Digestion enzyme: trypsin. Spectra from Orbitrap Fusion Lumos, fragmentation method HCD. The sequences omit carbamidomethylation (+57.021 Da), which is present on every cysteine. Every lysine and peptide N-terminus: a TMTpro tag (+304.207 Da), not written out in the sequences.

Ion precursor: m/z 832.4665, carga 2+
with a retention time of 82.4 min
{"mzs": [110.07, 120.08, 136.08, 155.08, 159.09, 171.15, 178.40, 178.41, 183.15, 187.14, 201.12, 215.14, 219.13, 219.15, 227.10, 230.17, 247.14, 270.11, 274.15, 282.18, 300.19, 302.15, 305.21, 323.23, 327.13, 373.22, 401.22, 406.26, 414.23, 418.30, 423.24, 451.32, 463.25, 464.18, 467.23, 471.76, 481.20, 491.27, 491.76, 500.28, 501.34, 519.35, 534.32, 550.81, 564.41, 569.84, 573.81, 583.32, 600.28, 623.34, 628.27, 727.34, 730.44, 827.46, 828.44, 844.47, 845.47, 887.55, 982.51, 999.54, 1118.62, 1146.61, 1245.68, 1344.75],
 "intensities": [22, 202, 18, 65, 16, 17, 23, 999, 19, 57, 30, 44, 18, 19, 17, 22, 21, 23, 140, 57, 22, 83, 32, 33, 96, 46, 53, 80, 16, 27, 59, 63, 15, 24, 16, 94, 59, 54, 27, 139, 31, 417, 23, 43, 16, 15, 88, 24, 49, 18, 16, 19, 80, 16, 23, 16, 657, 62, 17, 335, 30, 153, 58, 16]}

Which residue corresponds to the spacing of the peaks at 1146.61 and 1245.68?
Peak-to-peak difference 99.07; matches valine (V), residue mass 99.07.

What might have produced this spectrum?
TIPNDPGFVVTLS - 0.99

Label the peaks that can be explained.
y2 = 219.13 | b1 = 406.26 | b2 = 519.35 | b4 = 730.44 | b5 = 845.47 | b7 = 999.54 | b8 = 1146.61 | b9 = 1245.68 | b10 = 1344.75 | y2-H2O = 201.12 | b2-H2O = 501.34 | b5-H2O = 827.46 | b5-NH3 = 828.44 | b7-NH3 = 982.51 | a8 = 1118.62 | internal PG = 155.08 | internal TL-CO = 187.14 | internal TL = 215.14 | internal FV-CO = 219.15 | internal FV = 247.14 | internal DPG = 270.11 | internal VVT-H2O = 282.18 | internal VVT = 300.19 | internal PGF = 302.15 | internal PND = 327.13 | internal PGFV = 401.22 | internal PNDPG = 481.20 | internal PNDPGF = 628.27 | F immonium = 120.08 | intact tag = 305.21